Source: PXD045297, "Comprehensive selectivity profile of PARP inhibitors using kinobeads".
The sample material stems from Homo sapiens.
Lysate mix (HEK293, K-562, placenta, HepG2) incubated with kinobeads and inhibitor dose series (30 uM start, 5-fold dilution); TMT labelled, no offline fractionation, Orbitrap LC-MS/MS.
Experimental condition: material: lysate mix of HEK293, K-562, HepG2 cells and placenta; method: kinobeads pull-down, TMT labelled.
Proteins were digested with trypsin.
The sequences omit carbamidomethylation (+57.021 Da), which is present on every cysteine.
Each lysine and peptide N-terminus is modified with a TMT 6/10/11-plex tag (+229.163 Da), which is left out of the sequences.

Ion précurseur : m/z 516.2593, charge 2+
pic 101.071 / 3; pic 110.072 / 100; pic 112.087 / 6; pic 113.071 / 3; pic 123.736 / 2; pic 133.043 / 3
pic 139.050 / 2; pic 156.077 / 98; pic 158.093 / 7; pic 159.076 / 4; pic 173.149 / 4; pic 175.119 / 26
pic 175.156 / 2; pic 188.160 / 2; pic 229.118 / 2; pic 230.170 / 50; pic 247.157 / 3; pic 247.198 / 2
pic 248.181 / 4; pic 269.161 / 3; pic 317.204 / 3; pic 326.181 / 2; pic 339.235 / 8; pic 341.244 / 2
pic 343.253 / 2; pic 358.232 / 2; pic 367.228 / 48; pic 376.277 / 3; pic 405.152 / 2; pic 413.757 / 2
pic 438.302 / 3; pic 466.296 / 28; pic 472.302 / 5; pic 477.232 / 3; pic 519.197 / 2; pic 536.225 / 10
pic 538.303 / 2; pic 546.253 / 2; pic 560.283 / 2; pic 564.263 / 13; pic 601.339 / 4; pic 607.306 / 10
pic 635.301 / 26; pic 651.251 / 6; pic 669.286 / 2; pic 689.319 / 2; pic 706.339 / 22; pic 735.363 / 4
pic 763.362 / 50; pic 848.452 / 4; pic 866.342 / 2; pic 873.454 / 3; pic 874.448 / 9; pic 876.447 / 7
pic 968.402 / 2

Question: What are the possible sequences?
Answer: SCSAAGLH
Probability correct: 0.99

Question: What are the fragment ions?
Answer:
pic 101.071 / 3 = unassigned; pic 110.072 / 100 = Imm-H; pic 112.087 / 6 = unassigned; pic 113.071 / 3 = unassigned; pic 123.736 / 2 = unassigned; pic 133.043 / 3 = Imm-C(cam)
pic 139.050 / 2 = unassigned; pic 156.077 / 98 = y1; pic 158.093 / 7 = unassigned; pic 159.076 / 4 = SA internal; pic 173.149 / 4 = unassigned; pic 175.119 / 26 = unassigned
pic 175.156 / 2 = unassigned; pic 188.160 / 2 = unassigned; pic 229.118 / 2 = unassigned; pic 230.170 / 50 = cleaved tag; pic 247.157 / 3 = unassigned; pic 247.198 / 2 = unassigned
pic 248.181 / 4 = unassigned; pic 269.161 / 3 = y2; pic 317.204 / 3 = b1; pic 326.181 / 2 = y3; pic 339.235 / 8 = unassigned; pic 341.244 / 2 = unassigned
pic 343.253 / 2 = unassigned; pic 358.232 / 2 = unassigned; pic 367.228 / 48 = unassigned; pic 376.277 / 3 = unassigned; pic 405.152 / 2 = unassigned; pic 413.757 / 2 = unassigned
pic 438.302 / 3 = unassigned; pic 466.296 / 28 = unassigned; pic 472.302 / 5 = unassigned; pic 477.232 / 3 = b2; pic 519.197 / 2 = unassigned; pic 536.225 / 10 = unassigned
pic 538.303 / 2 = unassigned; pic 546.253 / 2 = b3-H2O; pic 560.283 / 2 = unassigned; pic 564.263 / 13 = b3; pic 601.339 / 4 = unassigned; pic 607.306 / 10 = a4
pic 635.301 / 26 = b4; pic 651.251 / 6 = unassigned; pic 669.286 / 2 = unassigned; pic 689.319 / 2 = unassigned; pic 706.339 / 22 = b5; pic 735.363 / 4 = a6
pic 763.362 / 50 = b6; pic 848.452 / 4 = a7; pic 866.342 / 2 = unassigned; pic 873.454 / 3 = unassigned; pic 874.448 / 9 = unassigned; pic 876.447 / 7 = b7
pic 968.402 / 2 = unassigned